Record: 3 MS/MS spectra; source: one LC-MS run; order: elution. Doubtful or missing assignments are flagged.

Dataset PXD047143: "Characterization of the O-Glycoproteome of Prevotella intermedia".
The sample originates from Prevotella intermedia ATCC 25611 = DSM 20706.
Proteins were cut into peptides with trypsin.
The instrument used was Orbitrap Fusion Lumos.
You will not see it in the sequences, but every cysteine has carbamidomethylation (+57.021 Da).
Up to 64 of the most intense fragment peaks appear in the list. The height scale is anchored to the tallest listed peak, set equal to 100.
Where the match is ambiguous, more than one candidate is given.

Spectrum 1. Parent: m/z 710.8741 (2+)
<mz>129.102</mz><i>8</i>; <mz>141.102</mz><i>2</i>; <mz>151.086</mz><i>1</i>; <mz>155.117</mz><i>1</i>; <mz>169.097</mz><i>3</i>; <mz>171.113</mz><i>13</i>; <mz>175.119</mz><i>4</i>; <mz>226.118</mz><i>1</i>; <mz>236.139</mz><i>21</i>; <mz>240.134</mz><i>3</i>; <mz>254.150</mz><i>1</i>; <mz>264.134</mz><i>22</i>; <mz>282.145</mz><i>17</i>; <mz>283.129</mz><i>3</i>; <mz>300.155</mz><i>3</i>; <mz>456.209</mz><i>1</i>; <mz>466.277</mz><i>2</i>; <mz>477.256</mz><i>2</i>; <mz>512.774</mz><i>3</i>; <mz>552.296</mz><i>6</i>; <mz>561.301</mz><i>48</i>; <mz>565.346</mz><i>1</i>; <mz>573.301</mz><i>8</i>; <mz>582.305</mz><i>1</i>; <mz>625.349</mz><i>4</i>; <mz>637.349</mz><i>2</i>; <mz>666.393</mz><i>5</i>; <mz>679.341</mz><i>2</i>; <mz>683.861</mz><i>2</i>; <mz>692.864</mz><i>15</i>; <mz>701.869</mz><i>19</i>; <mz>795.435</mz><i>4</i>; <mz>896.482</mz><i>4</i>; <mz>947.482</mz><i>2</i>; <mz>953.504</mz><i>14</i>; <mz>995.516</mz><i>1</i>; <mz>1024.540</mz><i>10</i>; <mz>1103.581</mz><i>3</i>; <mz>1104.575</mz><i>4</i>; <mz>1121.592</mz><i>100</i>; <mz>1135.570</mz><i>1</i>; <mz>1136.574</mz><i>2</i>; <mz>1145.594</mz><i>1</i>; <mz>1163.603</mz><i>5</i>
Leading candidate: [Acetyl]-EKPAGTETVYKR (confidence 90%)
PTMs: acetylation on the N-terminus; Matched intensity: 70%; Measured neutral mass: 1419.734 Da; Order not shown by the fragments: Y10-K11
Fragment annotation:
<mz>129.102</mz><i>8</i> = unknown; <mz>141.102</mz><i>2</i> = int(PA-CO); <mz>151.086</mz><i>1</i> = unknown; <mz>155.117</mz><i>1</i> = unknown; <mz>169.097</mz><i>3</i> = int(PA); <mz>171.113</mz><i>13</i> = unknown; <mz>175.119</mz><i>4</i> = y1; <mz>226.118</mz><i>1</i> = int(PAG); <mz>236.139</mz><i>21</i> = unknown; <mz>240.134</mz><i>3</i> = unknown; <mz>254.150</mz><i>1</i> = unknown; <mz>264.134</mz><i>22</i> = unknown; <mz>282.145</mz><i>17</i> = b2-H2O; <mz>283.129</mz><i>3</i> = b2-NH3; <mz>300.155</mz><i>3</i> = b2; <mz>456.209</mz><i>1</i> = int(PAGTE); <mz>466.277</mz><i>2</i> = y3; <mz>477.256</mz><i>2</i> = y8^2; <mz>512.774</mz><i>3</i> = y9^2; <mz>552.296</mz><i>6</i> = y10-H2O^2; <mz>561.301</mz><i>48</i> = y10^2; <mz>565.346</mz><i>1</i> = y4; <mz>573.301</mz><i>8</i> = unknown; <mz>582.305</mz><i>1</i> = unknown; <mz>625.349</mz><i>4</i> = y11^2; <mz>637.349</mz><i>2</i> = unknown; <mz>666.393</mz><i>5</i> = y5; <mz>679.341</mz><i>2</i> = unknown; <mz>683.861</mz><i>2</i> = unknown; <mz>692.864</mz><i>15</i> = unknown; <mz>701.869</mz><i>19</i> = parent-H2O^2; <mz>795.435</mz><i>4</i> = y6; <mz>896.482</mz><i>4</i> = y7; <mz>947.482</mz><i>2</i> = unknown; <mz>953.504</mz><i>14</i> = y8; <mz>995.516</mz><i>1</i> = unknown; <mz>1024.540</mz><i>10</i> = y9; <mz>1103.581</mz><i>3</i> = y10-H2O; <mz>1104.575</mz><i>4</i> = y10-NH3; <mz>1121.592</mz><i>100</i> = y10; <mz>1135.570</mz><i>1</i> = unknown; <mz>1136.574</mz><i>2</i> = unknown; <mz>1145.594</mz><i>1</i> = unknown; <mz>1163.603</mz><i>5</i> = unknown

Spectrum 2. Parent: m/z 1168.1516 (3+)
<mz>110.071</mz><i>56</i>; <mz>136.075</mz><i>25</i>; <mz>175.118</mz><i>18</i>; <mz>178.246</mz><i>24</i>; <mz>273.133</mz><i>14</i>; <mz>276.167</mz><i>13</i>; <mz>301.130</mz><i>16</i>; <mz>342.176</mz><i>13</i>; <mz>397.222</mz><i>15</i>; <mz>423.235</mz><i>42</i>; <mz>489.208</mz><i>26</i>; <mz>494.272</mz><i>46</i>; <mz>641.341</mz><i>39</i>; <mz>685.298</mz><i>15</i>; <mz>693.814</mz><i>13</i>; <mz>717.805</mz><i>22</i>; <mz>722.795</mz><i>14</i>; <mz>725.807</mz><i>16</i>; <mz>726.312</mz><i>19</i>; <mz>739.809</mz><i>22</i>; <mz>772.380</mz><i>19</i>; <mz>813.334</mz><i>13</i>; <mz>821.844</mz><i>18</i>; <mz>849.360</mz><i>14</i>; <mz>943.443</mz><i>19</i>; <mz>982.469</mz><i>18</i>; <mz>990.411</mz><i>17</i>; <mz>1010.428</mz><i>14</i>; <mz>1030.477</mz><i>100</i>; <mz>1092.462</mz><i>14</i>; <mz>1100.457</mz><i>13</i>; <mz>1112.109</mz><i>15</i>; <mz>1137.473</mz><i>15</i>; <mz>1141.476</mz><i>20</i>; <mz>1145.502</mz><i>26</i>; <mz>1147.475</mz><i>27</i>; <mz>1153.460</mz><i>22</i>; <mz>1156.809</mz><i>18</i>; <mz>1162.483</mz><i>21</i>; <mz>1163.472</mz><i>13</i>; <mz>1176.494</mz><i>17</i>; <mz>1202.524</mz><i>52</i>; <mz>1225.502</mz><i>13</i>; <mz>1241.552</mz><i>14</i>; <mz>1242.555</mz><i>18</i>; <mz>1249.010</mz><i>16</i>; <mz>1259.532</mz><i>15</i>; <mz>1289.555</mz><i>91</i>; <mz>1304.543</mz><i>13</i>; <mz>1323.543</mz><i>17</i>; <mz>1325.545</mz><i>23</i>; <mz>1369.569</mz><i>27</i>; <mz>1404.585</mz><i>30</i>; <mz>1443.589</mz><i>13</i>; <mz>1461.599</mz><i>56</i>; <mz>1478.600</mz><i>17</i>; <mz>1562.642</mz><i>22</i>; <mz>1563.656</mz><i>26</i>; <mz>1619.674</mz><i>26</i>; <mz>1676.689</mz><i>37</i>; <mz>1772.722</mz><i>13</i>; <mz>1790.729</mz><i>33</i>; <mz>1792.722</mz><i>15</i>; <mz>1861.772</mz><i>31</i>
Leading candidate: IGGNM[Oxidation]NYSHYSTHYANGGTGDSGDSGNMFAFTR (confidence 75%) / none of these (confidence 25%)
Measured neutral mass: 3501.433 Da
Fragment annotation:
<mz>110.071</mz><i>56</i> = imm(H); <mz>136.075</mz><i>25</i> = imm(Y); <mz>175.118</mz><i>18</i> = y1; <mz>178.246</mz><i>24</i> = unknown; <mz>273.133</mz><i>14</i> = int(HY-CO); <mz>276.167</mz><i>13</i> = y2; <mz>301.130</mz><i>16</i> = int(HY); <mz>342.176</mz><i>13</i> = b4; <mz>397.222</mz><i>15</i> = unknown; <mz>423.235</mz><i>42</i> = y3; <mz>489.208</mz><i>26</i> = b5; <mz>494.272</mz><i>46</i> = y4; <mz>641.341</mz><i>39</i> = y5; <mz>685.298</mz><i>15</i> = unknown; <mz>693.814</mz><i>13</i> = unknown; <mz>717.805</mz><i>22</i> = unknown; <mz>722.795</mz><i>14</i> = y14-NH3^2; <mz>725.807</mz><i>16</i> = unknown; <mz>726.312</mz><i>19</i> = unknown; <mz>739.809</mz><i>22</i> = b13^2; <mz>772.380</mz><i>19</i> = y6; <mz>813.334</mz><i>13</i> = unknown; <mz>821.844</mz><i>18</i> = unknown; <mz>849.360</mz><i>14</i> = unknown; <mz>943.443</mz><i>19</i> = y8; <mz>982.469</mz><i>18</i> = unknown; <mz>990.411</mz><i>17</i> = b9; <mz>1010.428</mz><i>14</i> = unknown; <mz>1030.477</mz><i>100</i> = y9; <mz>1092.462</mz><i>14</i> = unknown; <mz>1100.457</mz><i>13</i> = unknown; <mz>1112.109</mz><i>15</i> = unknown; <mz>1137.473</mz><i>15</i> = unknown; <mz>1141.476</mz><i>20</i> = unknown; <mz>1145.502</mz><i>26</i> = y10; <mz>1147.475</mz><i>27</i> = unknown; <mz>1153.460</mz><i>22</i> = b10; <mz>1156.809</mz><i>18</i> = unknown; <mz>1162.483</mz><i>21</i> = parent-NH3^3; <mz>1163.472</mz><i>13</i> = unknown; <mz>1176.494</mz><i>17</i> = unknown; <mz>1202.524</mz><i>52</i> = y11; <mz>1225.502</mz><i>13</i> = unknown; <mz>1241.552</mz><i>14</i> = unknown; <mz>1242.555</mz><i>18</i> = unknown; <mz>1249.010</mz><i>16</i> = unknown; <mz>1259.532</mz><i>15</i> = unknown; <mz>1289.555</mz><i>91</i> = y12; <mz>1304.543</mz><i>13</i> = unknown; <mz>1323.543</mz><i>17</i> = b12-H2O; <mz>1325.545</mz><i>23</i> = y25^2; <mz>1369.569</mz><i>27</i> = unknown; <mz>1404.585</mz><i>30</i> = y13; <mz>1443.589</mz><i>13</i> = y14-H2O; <mz>1461.599</mz><i>56</i> = y14; <mz>1478.600</mz><i>17</i> = b13; <mz>1562.642</mz><i>22</i> = y15; <mz>1563.656</mz><i>26</i> = y15+i; <mz>1619.674</mz><i>26</i> = y16; <mz>1676.689</mz><i>37</i> = y17; <mz>1772.722</mz><i>13</i> = y18-H2O; <mz>1790.729</mz><i>33</i> = y18; <mz>1792.722</mz><i>15</i> = unknown; <mz>1861.772</mz><i>31</i> = y19

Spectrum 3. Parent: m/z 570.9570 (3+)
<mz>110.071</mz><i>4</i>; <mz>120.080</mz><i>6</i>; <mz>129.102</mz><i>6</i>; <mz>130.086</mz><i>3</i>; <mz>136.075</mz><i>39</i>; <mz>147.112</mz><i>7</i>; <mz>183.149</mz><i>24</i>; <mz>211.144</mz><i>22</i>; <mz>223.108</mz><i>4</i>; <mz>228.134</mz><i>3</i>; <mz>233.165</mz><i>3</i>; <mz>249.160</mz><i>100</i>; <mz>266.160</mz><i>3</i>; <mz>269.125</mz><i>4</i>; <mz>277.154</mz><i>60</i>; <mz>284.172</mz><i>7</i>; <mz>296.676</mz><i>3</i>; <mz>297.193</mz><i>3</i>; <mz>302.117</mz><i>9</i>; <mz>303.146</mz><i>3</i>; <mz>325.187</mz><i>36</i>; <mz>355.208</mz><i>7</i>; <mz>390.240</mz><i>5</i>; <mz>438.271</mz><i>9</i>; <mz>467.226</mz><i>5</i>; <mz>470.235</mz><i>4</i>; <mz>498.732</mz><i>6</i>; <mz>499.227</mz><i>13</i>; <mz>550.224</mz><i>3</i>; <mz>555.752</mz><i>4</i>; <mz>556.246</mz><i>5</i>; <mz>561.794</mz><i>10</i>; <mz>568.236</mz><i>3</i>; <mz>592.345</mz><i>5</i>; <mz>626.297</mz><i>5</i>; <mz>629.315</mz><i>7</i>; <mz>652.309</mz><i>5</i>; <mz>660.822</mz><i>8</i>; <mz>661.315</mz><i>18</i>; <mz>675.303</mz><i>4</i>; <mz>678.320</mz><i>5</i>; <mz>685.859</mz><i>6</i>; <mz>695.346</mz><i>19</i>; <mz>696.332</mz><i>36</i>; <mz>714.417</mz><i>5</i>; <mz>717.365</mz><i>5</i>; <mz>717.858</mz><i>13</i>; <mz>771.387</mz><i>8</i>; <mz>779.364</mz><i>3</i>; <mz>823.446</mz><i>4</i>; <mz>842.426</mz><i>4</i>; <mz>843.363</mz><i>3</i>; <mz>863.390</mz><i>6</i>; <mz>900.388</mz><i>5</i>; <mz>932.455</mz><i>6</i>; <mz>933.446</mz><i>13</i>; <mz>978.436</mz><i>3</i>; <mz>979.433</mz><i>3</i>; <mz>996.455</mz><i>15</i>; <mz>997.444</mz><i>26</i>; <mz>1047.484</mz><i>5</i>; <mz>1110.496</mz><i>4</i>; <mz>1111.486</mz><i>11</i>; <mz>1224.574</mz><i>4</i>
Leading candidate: YILPINPGM[Oxidation]PQ[Deamidated]DAHK (confidence 95%)
PTMs: oxidation on M9 and deamidation on Q11; Matched intensity: 80%; Measured neutral mass: 1709.849 Da; Order not shown by the fragments: Y1-I2, P10-Q11
Fragment annotation:
<mz>110.071</mz><i>4</i> = imm(H); <mz>120.080</mz><i>6</i> = unknown; <mz>129.102</mz><i>6</i> = y1-H2O; <mz>130.086</mz><i>3</i> = y1-NH3; <mz>136.075</mz><i>39</i> = imm(Y); <mz>147.112</mz><i>7</i> = y1; <mz>183.149</mz><i>24</i> = int(LP-CO); <mz>211.144</mz><i>22</i> = int(LP); <mz>223.108</mz><i>4</i> = unknown; <mz>228.134</mz><i>3</i> = int(IN); <mz>233.165</mz><i>3</i> = unknown; <mz>249.160</mz><i>100</i> = a2; <mz>266.160</mz><i>3</i> = y2-H2O; <mz>269.125</mz><i>4</i> = int(NPG); <mz>277.154</mz><i>60</i> = b2; <mz>284.172</mz><i>7</i> = y2; <mz>296.676</mz><i>3</i> = unknown; <mz>297.193</mz><i>3</i> = unknown; <mz>302.117</mz><i>9</i> = int(PGM[Oxidation]); <mz>303.146</mz><i>3</i> = unknown; <mz>325.187</mz><i>36</i> = int(PIN); <mz>355.208</mz><i>7</i> = y3; <mz>390.240</mz><i>5</i> = b3; <mz>438.271</mz><i>9</i> = int(LPIN); <mz>467.226</mz><i>5</i> = y9-CH4SO^2; <mz>470.235</mz><i>4</i> = y4; <mz>498.732</mz><i>6</i> = unknown; <mz>499.227</mz><i>13</i> = y9^2; <mz>550.224</mz><i>3</i> = int(PQ[Deamidated]DAH); <mz>555.752</mz><i>4</i> = unknown; <mz>556.246</mz><i>5</i> = y10^2; <mz>561.794</mz><i>10</i> = unknown; <mz>568.236</mz><i>3</i> = unknown; <mz>592.345</mz><i>5</i> = unknown; <mz>626.297</mz><i>5</i> = int(PINPGM[Oxidation]); <mz>629.315</mz><i>7</i> = y12-CH4SO^2; <mz>652.309</mz><i>5</i> = y12-H2O^2; <mz>660.822</mz><i>8</i> = unknown; <mz>661.315</mz><i>18</i> = y12^2; <mz>675.303</mz><i>4</i> = unknown; <mz>678.320</mz><i>5</i> = y6-H2O; <mz>685.859</mz><i>6</i> = y13-CH4SO^2; <mz>695.346</mz><i>19</i> = unknown; <mz>696.332</mz><i>36</i> = y6; <mz>714.417</mz><i>5</i> = b6; <mz>717.365</mz><i>5</i> = unknown; <mz>717.858</mz><i>13</i> = y13^2; <mz>771.387</mz><i>8</i> = unknown; <mz>779.364</mz><i>3</i> = y7-CH4SO; <mz>823.446</mz><i>4</i> = unknown; <mz>842.426</mz><i>4</i> = unknown; <mz>843.363</mz><i>3</i> = y7; <mz>863.390</mz><i>6</i> = unknown; <mz>900.388</mz><i>5</i> = y8; <mz>932.455</mz><i>6</i> = unknown; <mz>933.446</mz><i>13</i> = y9-CH4SO; <mz>978.436</mz><i>3</i> = unknown; <mz>979.433</mz><i>3</i> = y9-H2O; <mz>996.455</mz><i>15</i> = unknown; <mz>997.444</mz><i>26</i> = y9; <mz>1047.484</mz><i>5</i> = y10-CH4SO; <mz>1110.496</mz><i>4</i> = unknown; <mz>1111.486</mz><i>11</i> = y10; <mz>1224.574</mz><i>4</i> = y11